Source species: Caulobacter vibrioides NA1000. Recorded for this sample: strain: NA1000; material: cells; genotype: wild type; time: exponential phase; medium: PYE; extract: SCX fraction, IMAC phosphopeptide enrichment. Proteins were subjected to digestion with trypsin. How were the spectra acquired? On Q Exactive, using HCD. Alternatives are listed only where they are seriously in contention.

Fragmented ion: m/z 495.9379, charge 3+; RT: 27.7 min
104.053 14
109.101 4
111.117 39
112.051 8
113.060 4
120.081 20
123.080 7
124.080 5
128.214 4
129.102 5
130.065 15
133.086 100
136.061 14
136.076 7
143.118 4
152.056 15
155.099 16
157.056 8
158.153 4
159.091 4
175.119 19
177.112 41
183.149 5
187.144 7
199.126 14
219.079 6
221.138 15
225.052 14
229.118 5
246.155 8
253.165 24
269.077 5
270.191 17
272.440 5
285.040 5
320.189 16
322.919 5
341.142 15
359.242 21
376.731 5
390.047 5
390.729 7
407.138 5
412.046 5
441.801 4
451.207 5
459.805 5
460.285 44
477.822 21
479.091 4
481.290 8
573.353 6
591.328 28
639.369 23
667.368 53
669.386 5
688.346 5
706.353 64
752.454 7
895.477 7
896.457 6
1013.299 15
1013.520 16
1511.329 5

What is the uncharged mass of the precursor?
1484.792 Da [(m/z − 1.00728) × 3].

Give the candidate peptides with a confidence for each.
LRPGGWLDMTLAR (confidence 0.99)

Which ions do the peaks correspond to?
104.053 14 imm. M
109.101 4 ?
111.117 39 ?
112.051 8 ?
113.060 4 ?
120.081 20 ?
123.080 7 ?
124.080 5 ?
128.214 4 ?
129.102 5 ?
130.065 15 ?
133.086 100 ?
136.061 14 ?
136.076 7 ?
143.118 4 ?
152.056 15 ?
155.099 16 ?
157.056 8 ?
158.153 4 ?
159.091 4 imm. W
175.119 19 y1
177.112 41 ?
183.149 5 ?
187.144 7 ?
199.126 14 ?
219.079 6 ?
221.138 15 ?
225.052 14 ?
229.118 5 ?
246.155 8 y2
253.165 24 b2-NH3
269.077 5 ?
270.191 17 b2
272.440 5 ?
285.040 5 ?
320.189 16 ?
322.919 5 ?
341.142 15 ?
359.242 21 y3
376.731 5 ?
390.047 5 ?
390.729 7 b7²⁺
407.138 5 ?
412.046 5 ?
441.801 4 ?
451.207 5 ?
459.805 5 ?
460.285 44 y4
477.822 21 ?
479.091 4 ?
481.290 8 b5
573.353 6 ?
591.328 28 y5
639.369 23 a6
667.368 53 b6
669.386 5 ?
688.346 5 y6-H2O
706.353 64 y6
752.454 7 ?
895.477 7 b8
896.457 6 ?
1013.299 15 ?
1013.520 16 ?
1511.329 5 ?